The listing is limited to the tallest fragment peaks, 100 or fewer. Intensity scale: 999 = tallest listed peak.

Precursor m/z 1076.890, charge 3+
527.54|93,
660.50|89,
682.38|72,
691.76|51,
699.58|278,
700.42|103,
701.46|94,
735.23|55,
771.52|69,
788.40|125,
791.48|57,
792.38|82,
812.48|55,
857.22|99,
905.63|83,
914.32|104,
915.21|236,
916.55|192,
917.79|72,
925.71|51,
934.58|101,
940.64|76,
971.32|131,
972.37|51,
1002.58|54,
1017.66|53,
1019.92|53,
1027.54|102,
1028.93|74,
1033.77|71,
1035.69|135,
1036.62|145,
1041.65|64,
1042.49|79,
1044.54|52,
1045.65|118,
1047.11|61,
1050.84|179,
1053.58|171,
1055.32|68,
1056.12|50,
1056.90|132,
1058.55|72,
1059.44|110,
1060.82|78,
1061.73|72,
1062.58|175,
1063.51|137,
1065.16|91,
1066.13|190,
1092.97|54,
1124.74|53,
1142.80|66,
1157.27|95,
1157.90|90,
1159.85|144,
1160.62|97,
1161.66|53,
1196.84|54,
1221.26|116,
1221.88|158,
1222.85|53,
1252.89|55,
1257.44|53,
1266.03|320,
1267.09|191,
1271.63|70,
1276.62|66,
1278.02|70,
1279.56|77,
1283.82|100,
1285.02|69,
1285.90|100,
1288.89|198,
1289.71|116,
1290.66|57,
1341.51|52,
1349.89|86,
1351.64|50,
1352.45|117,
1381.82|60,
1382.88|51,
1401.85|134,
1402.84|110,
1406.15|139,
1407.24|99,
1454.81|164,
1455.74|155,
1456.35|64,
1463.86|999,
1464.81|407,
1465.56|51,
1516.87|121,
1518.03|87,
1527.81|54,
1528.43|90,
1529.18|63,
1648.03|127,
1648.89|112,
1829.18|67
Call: [+43.0058]-IRHVDAHATLSDGVVVQVMGLLSNSGQPER, 35%
Measured neutral mass: 3227.648 Da
Peaks accounted for: 735.23 [b6], 971.32 [b18 2+], 1036.62 [y20 2+ or b19 2+], 1044.54 [b9], 1065.16 [b20 2+], 1092.97 [y21 2+], 1221.88 [b23 2+], 1271.63 [y12-NH3]

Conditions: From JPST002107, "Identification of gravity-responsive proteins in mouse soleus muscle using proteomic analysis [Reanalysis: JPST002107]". Sampled organism(s): Mus musculus. Recorded for this sample: strain: C57BL/6J; material: soleus muscle; treatment: hindlimb unloading. The digestion used trypsin. These spectra were measured on LTQ Orbitrap Elite. Fragment tolerance: 0.5 m/z.